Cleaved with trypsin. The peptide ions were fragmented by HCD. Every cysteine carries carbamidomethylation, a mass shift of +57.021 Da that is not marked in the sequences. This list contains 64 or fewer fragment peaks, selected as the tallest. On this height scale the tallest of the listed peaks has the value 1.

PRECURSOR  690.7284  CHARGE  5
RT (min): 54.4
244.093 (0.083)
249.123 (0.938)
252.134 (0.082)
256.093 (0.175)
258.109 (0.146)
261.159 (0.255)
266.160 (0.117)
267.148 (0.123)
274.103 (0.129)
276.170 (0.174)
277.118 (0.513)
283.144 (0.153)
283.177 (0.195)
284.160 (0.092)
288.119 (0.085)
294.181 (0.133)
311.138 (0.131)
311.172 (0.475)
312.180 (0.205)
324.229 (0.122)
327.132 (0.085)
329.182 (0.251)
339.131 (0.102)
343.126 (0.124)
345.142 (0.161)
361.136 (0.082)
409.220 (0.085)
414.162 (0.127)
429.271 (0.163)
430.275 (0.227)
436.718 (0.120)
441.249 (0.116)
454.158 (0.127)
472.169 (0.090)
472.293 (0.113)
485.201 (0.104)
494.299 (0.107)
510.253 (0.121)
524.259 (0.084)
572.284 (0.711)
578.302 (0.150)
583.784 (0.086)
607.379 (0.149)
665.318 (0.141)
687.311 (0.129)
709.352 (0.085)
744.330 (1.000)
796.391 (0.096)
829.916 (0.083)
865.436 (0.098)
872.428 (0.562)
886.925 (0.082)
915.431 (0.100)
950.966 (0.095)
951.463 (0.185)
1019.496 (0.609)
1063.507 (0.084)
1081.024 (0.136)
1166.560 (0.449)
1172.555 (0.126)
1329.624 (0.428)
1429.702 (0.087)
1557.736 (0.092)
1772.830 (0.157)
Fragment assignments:
mz,ion
244.093,int NE
249.123,int FE-CO
256.093,int ESG-H2O
258.109,int DAA
261.159,int IF
266.160,int HK
274.103,int ESG
276.170,int FK
277.118,int FE
283.144,int YF-CO
288.119,int TDA
311.138,int YF
311.172,b(3)-H2O+
327.132,int YY
329.182,b(3)+
345.142,int TNE
361.136,int SGTD
409.220,y(3)+
436.718,y(7)++
510.253,y(8)++
572.284,y(4)+
583.784,y(9)++
665.318,y(10)++
687.311,y(5)+
744.330,y(6)+
872.428,y(7)+
886.925,y(14)++
950.966,y(15)++
951.463,y(15)++ iso1
1019.496,y(8)+
1166.560,y(9)+
1329.624,y(10)+
1557.736,y(12)+
1772.830,y(14)+
Candidate peptides:
1. NTIFESGTDAAFASHKTNEVYFFKGDYYAR: 90%
Modifications: none; Bonds covered: 12 of 29